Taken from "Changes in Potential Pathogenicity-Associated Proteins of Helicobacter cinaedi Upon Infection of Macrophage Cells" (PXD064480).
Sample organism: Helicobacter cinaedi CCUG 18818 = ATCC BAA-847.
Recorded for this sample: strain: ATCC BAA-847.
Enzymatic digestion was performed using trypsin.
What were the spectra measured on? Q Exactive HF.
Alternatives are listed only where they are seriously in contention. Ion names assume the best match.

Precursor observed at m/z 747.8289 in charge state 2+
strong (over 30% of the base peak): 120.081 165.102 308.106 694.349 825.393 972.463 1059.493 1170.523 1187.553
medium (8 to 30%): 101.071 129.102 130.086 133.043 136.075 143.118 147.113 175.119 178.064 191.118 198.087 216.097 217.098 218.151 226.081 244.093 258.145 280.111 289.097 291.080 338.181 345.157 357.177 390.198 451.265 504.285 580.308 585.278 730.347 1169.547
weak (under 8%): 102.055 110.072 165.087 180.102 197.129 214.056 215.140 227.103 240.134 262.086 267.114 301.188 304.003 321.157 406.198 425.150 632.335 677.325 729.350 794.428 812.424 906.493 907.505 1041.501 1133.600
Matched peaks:
- 175.119: y1
- 338.181: y2
- 451.265: y3
- 580.308: y4
- 694.349: y5
- 825.393: y6
- 972.463: y7
- 1059.493: y8
- 1187.553: y9
- 308.106: b2
- 321.157: y2-NH3
- 677.325: y5-NH3
- 1169.547: y9-H2O
- 1170.523: y9-NH3
- 585.278: y9-H2O^2
- 280.111: a2
- 198.087: internal QS-H2O
- 216.097: internal QS
- 226.081: internal NE-H2O
- 244.093: internal NE
- 289.097: internal C(cam)Q
- 357.177: internal NEL
- 406.198: internal ELY
- 101.071: immonium Q
- 102.055: immonium E
- 120.081: immonium F
- 133.043: immonium C(cam)
- 136.075: immonium Y
Peptide: FC(cam)QSFMNELYR (99%)
PTMs: carbamidomethylation on C2 | Monoisotopic mass: 1493.6432 Da | Share of listed intensity explained: 66% | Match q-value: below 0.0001 | Protein match: Glutamate dehydrogenase (gdhA, A0AAI8MPV1) | Protein's organism: Helicobacter cinaedi | Neutral mass: 1493.643 Da | Stretches of unproven order: F1-C2